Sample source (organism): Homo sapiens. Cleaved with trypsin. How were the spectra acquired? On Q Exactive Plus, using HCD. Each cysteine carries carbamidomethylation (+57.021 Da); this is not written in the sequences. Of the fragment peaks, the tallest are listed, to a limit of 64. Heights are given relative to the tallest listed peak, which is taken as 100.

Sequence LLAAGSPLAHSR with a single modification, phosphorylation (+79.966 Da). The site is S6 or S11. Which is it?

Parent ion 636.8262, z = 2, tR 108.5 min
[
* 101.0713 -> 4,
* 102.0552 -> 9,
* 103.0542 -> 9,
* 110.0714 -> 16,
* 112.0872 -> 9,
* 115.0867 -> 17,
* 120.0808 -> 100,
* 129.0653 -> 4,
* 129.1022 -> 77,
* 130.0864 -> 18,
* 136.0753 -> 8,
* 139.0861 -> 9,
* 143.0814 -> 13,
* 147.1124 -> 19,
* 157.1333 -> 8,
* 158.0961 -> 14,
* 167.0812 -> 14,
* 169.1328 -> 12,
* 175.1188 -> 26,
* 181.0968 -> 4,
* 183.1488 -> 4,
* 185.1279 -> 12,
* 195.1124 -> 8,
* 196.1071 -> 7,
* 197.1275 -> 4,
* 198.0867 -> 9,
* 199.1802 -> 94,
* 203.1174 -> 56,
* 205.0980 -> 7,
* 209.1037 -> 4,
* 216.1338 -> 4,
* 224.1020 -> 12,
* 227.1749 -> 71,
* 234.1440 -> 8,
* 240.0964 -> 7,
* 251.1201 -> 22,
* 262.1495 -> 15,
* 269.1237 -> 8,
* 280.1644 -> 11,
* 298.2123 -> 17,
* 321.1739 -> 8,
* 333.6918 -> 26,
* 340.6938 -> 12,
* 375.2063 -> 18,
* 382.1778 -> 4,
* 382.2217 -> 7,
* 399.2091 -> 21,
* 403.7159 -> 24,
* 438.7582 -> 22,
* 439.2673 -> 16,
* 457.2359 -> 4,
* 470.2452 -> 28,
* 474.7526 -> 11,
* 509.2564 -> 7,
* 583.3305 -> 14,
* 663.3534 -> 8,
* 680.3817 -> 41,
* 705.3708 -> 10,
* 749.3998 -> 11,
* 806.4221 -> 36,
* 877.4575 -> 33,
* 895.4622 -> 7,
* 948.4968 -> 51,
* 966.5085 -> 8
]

The site that agrees with y3 at 399.2091, y4 at 470.2452 and y6 at 680.3817 is S6 and not S11. LLAAGS[Phospho]PLAHSR, with S6 as the site.

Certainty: 0.99
Annotated peaks: 175.1188 -> y1, 262.1495 -> y2, 399.2091 -> y3, 470.2452 -> y4, 583.3305 -> y5, 680.3817 -> y6, 340.6938 -> y6^2, 227.1749 -> b2, 298.2123 -> b3, 663.3534 -> y6-NH3, 749.3998 -> y7-H3PO4, 375.2063 -> y7-H3PO4^2, 806.4221 -> y8-H3PO4, 403.7159 -> y8-H3PO4^2, 877.4575 -> y9-H3PO4, 948.4968 -> y10-H3PO4, 474.7526 -> y10-H3PO4^2, 199.1802 -> a2, 101.0713 -> int. AG-CO, 115.0867 -> int. AA-CO, 129.0653 -> int. AG, 143.0814 -> int. AA, 157.1333 -> int. LA-CO, 185.1279 -> int. LA, 209.1037 -> int. AH, 110.0714 -> imm H, 112.0872 -> imm R-NH3